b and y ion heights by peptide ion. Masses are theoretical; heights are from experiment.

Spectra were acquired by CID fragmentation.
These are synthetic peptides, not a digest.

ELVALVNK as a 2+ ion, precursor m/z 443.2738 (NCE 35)
<peaks>
360.224;1.00 = y3
473.308;0.57 = y4
544.345;0.53 = y5
261.156;0.33 = y2
322.211;0.21 = y6^2+
643.414;0.21 = y6
243.134;0.15 = b2
342.202;0.06 = b3
413.239;0.03 = b4
147.113;0.02 = y1
526.324;0.02 = b5
625.392;0.02 = b6
</peaks>

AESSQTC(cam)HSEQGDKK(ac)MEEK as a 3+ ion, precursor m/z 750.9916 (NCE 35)
<peaks>
1025.944;1.00 = y17^2+
874.883;0.44 = y14^2+
988.379;0.35 = b9
982.428;0.32 = y16^2+
559.214;0.18 = b10^2+
824.359;0.15 = y13^2+
1052.931;0.13 = b18^2+
675.814;0.12 = y11^2+
567.777;0.11 = y9^2+
1117.422;0.11 = b10
706.344;0.10 = y5
276.155;0.06 = y2
834.439;0.06 = y6
938.912;0.06 = y15^2+
1417.528;0.06 = b13
417.723;0.05 = y6^2+
503.210;0.05 = b5
1006.487;0.05 = y8
632.298;0.04 = y10^2+
651.754;0.04 = b12^2+
744.343;0.04 = y12^2+
901.347;0.04 = b8
536.238;0.03 = y4
405.198;0.02 = y3
923.888;0.02 = b16^2+
949.466;0.02 = y7
1090.465;0.02 = y18^2+
1134.546;0.02 = y9
1245.480;0.02 = b11
1350.621;0.02 = y11
288.119;0.01 = b3
604.257;0.01 = b6
773.315;0.01 = b14^2+
858.368;0.01 = b15^2+
</peaks>

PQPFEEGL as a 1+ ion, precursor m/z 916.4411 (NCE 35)
<peaks>
691.330;1.00 = y6
728.325;0.17 = b6
599.282;0.07 = b5
785.346;0.07 = b7
470.240;0.02 = b4
</peaks>

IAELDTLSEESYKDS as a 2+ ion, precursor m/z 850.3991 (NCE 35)
<peaks>
944.384;1.00 = y8
1273.543;0.61 = y11
756.414;0.55 = b7
1158.516;0.54 = y10
1057.468;0.42 = y9
740.364;0.36 = b13^2+
643.330;0.33 = b6
1386.627;0.30 = y12
542.282;0.27 = b5
758.339;0.25 = y13^2+
314.171;0.22 = b3
427.255;0.16 = b4
797.878;0.16 = b14^2+
1515.670;0.13 = y13
728.310;0.12 = y6
793.857;0.12 = y14^2+
429.180;0.10 = y7^2+
512.235;0.04 = y4
637.275;0.04 = y11^2+
693.817;0.04 = y12^2+
472.696;0.03 = y8^2+
599.267;0.03 = y5
857.352;0.03 = y7
1586.707;0.03 = y14
972.488;0.01 = b9
1101.531;0.01 = b10
1351.626;0.01 = b12
1479.721;0.01 = b13
</peaks>

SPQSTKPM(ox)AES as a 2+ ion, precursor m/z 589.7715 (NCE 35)
<peaks>
537.250;1.00 = b10^2+
866.392;0.35 = y8
550.218;0.30 = y5
629.325;0.26 = b6
546.255;0.19 = y10^2+
779.360;0.17 = y7
678.313;0.16 = y6
497.729;0.12 = y9^2+
944.451;0.12 = b9
994.451;0.12 = y9
501.230;0.10 = b5
400.183;0.09 = b4
185.092;0.05 = b2
472.729;0.05 = b9^2+
873.413;0.04 = b8
390.184;0.03 = y7^2+
726.378;0.03 = b7
306.130;0.02 = y3
437.210;0.02 = b8^2+
1073.493;0.02 = b10
</peaks>